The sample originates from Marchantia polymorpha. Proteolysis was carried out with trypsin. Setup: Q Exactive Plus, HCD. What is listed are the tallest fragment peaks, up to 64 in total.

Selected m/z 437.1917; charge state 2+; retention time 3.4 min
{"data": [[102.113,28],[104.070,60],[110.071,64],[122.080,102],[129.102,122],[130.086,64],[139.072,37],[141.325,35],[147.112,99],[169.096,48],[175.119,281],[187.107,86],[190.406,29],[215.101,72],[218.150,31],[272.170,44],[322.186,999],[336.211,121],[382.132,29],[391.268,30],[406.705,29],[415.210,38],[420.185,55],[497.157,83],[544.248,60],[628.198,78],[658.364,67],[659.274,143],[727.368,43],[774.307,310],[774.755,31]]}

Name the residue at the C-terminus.
Lysine [K].

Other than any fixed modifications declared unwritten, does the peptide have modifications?
No, there is none to report.

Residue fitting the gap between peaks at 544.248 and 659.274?
Spacing 115.026 -> aspartate (D), residue mass 115.027.

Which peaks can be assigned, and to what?
imm. H at 110.071 | y(1)-H2O at 129.102 | y(1)-NH3 at 130.086 | y(1) at 147.112 | a(2) at 187.107 | b(2) at 215.101 | internal DEH at 382.132 | y(3) at 415.210 | internal DDEH at 497.157 | y(4) at 544.248 | y(5) at 659.274 | y(6) at 774.307

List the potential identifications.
{"VDDEHMK": "high"}

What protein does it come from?
MPN domain-containing protein (AXG93_154s1090, A0A176VL14), residues 1252 to 1258.

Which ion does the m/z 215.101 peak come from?
Peak at m/z 215.101, assigned b(2): the first 2 residues (VD), charge 1+.

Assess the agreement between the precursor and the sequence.
Referenced to the computed m/z of 437.1922, the error is -1.1 ppm.

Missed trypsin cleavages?
No missed cleavages.